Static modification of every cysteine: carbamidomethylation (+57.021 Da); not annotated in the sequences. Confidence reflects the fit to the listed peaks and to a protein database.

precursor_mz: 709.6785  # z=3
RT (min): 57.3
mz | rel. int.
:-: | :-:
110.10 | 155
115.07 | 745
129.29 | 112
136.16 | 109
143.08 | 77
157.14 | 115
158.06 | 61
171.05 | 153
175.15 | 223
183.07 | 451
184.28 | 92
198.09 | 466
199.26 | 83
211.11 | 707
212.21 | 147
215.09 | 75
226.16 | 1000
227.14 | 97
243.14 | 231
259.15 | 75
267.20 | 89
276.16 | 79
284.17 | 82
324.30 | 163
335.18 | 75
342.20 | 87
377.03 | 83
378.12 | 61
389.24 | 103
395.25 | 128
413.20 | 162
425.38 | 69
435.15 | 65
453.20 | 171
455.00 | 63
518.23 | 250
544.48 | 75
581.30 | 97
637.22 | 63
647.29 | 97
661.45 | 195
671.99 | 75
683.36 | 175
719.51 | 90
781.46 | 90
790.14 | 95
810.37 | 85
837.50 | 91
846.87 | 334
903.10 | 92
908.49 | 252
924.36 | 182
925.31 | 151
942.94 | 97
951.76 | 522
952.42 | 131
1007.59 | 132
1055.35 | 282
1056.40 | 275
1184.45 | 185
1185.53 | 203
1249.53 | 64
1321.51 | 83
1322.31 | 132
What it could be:
- PQPIIEQHEMNYEELTR | 99%
Modified residues: none
Formula: C92H143N25O31S
Monoisotopic mass: 2126.0103 Da
Precursor mass error: +1.6 ppm
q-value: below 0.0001
Species: Salmonella phage
Neutral mass: 2126.014 Da
Annotation: y1 +R 175.15; y2 +T 276.16; y3 +L 389.24; y4 +E 518.23; y5 +E 647.29; y5++ 324.30; y6 +Y 810.37; y7 +N 924.36; y8 +M 1055.35; y9 +E 1184.45; y10 +H 1321.51; y10++ 661.45; y12++ +EQ 790.14; y13++ +I 846.87; y14++ +I 903.10; y15++ +P 951.76; b2 +PQ 226.16; y1-H2O 157.14; y2-NH3 259.15; y13-H2O++ 837.50; b10-H2O 1185.53; a2 198.09; imm. H 110.10; imm. Y 136.16

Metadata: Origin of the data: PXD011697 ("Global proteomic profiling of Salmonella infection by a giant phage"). Material from Salmonella phage SPN3US was analysed. The sample: material: cells; medium: M9CA medium with glucose. The digestion used trypsin. The mass spectrometer was Orbitrap Fusion Lumos. Expect fragment mass errors of up to 0.5 m/z.